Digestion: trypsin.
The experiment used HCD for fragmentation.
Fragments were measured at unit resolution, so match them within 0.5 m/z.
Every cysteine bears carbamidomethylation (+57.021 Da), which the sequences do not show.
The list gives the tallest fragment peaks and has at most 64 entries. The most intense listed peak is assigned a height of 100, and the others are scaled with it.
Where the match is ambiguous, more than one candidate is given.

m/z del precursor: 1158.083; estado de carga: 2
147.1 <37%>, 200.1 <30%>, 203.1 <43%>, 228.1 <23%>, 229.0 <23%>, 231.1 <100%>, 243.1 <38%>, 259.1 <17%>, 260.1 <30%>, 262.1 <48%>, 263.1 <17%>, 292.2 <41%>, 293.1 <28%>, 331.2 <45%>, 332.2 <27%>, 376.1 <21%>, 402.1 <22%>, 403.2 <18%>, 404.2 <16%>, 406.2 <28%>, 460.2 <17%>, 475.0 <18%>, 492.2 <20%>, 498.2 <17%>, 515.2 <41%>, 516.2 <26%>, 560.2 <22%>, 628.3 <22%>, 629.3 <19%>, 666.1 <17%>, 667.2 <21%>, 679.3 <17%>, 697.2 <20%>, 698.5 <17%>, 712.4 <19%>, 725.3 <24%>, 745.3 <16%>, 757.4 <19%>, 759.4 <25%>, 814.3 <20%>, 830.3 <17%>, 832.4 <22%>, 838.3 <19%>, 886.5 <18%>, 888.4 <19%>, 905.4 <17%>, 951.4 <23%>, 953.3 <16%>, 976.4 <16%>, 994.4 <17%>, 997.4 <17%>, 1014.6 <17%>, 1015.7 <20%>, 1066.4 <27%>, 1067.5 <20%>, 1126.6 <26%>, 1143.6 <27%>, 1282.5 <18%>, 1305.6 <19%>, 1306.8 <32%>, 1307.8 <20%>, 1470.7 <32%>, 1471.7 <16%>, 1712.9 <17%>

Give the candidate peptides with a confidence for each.
- TEFNLNQYYQQEELLAAIK 0.99

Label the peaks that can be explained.
147.1 y1; 260.1 y2; 331.2 y3; 402.1 y4; 515.2 y5; 628.3 y6; 757.4 y7; 886.5 y8; 1014.6 y9; 1305.6 y11; 231.1 b2; 492.2 b4; 830.3 b7-NH3; 203.1 a2

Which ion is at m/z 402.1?
Assignment for m/z 402.1: y4, i.e. the last 4 residues (AAIK), charge 1+.